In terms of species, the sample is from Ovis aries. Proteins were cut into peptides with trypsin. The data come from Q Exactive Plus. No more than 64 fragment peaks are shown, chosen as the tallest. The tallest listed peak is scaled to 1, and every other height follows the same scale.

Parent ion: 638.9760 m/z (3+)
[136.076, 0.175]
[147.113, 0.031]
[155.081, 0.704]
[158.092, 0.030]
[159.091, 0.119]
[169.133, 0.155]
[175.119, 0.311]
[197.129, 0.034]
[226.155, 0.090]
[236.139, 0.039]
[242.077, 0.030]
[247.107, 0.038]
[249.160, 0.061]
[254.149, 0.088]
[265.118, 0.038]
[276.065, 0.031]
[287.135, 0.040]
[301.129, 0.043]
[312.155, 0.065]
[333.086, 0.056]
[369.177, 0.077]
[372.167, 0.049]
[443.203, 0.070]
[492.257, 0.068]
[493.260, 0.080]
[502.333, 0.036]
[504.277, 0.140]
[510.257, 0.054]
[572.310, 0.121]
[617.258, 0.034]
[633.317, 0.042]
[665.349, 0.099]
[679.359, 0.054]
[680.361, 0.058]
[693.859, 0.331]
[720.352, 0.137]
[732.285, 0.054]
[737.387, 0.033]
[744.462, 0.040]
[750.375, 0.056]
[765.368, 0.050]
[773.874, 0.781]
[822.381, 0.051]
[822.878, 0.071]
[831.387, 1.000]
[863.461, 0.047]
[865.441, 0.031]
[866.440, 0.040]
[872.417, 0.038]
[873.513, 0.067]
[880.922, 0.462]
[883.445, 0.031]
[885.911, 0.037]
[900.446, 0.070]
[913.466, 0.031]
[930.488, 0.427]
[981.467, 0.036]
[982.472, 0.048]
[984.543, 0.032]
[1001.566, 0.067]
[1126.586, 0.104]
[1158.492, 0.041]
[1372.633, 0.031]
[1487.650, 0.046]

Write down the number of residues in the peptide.
Number of residues: 17.

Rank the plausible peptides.
GPVDC(cam)GWGRPISESLER (very high, 99%)

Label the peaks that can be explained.
155.081 (b2), 158.092 (y1-NH3), 159.091 (W immonium), 169.133 (internal-PV-CO), 175.119 (y1), 197.129 (internal-PV), 226.155 (a3), 236.139 (b3-H2O), 254.149 (b3), 276.065 (internal-DC(cam)), 287.135 (y2-NH3), 301.129 (internal-GWG), 312.155 (internal-PVD), 333.086 (internal-DC(cam)G), 369.177 (b4), 504.277 (y4), 572.310 (y10^2+), 633.317 (y5), 665.349 (y11^2+), 693.859 (y12^2+), 720.352 (y6), 765.368 (y13-NH3^2+), 773.874 (y13^2+), 822.381 (y14-H2O^2+), 822.878 (y14-NH3^2+), 831.387 (y14^2+), 880.922 (y15^2+), 913.466 (y8-NH3), 930.488 (y8), 1126.586 (y10-NH3)

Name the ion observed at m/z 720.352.
The peak at m/z 720.352 comes from y6, that is, the last 6 residues (SESLER), charge 1+.

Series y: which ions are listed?
y1, y4, y5, y6, y8, y10, y11, y12, y13, y14 and y15.

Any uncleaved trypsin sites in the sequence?
No site was missed.